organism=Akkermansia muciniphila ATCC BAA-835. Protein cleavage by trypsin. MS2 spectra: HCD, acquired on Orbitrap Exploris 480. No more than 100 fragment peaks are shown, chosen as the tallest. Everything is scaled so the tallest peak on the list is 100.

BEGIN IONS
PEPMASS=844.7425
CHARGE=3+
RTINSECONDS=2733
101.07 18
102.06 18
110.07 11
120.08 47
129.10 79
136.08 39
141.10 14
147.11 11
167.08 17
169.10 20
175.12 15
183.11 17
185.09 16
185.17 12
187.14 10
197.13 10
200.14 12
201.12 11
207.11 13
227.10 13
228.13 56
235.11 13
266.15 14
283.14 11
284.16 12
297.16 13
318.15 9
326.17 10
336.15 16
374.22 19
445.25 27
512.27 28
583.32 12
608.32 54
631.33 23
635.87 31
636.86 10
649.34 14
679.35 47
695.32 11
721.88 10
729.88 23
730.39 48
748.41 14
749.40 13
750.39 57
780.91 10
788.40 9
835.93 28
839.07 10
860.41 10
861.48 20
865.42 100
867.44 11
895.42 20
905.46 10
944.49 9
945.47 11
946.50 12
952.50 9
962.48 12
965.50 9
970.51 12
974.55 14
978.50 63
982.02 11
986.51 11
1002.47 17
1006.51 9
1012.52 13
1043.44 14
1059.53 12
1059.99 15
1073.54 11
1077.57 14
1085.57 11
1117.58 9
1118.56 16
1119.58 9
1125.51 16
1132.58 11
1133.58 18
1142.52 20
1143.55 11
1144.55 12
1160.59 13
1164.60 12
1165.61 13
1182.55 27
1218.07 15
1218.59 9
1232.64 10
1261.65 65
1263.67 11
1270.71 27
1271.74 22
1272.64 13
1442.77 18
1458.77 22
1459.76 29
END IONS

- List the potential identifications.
  - YATMLDSFNVEPSVLDAAYAAQR	firm, 99%

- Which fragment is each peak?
  immonium Q 101.07
immonium E 102.06
immonium F 120.08
immonium Y 136.08
y_1+ 175.12
a_2+ 207.11
b_2+ 235.11
internal PSV-H2O 266.15
internal PSV 284.16
b_3-H2O+ 318.15
internal VEP 326.17
b_3+ 336.15
y_3+ 374.22
y_4+ 445.25
internal PSVLD 512.27
y_5+ 608.32
y_12++ 631.33
y_6+ 679.35
y_7+ 750.39
precursor-NH3+++ 839.07
y_8+ 865.42
y_16-NH3++ 867.44
y_9+ 978.50
b_9+ 1043.44
y_10+ 1077.57
b_10+ 1142.52
y_11+ 1164.60
y_11+ isotope 1165.61
y_12+ 1261.65
Probable second peptide in the scan: GAVIGDDPVFSKNIASFTIGDPAQLLVNMKEK (4+, m/z 844.45): y_1+ 147.11, b_3+ 228.13, y_5+ 649.34, y_7+ 861.48, y_11+ 1270.71, y_13+ 1442.77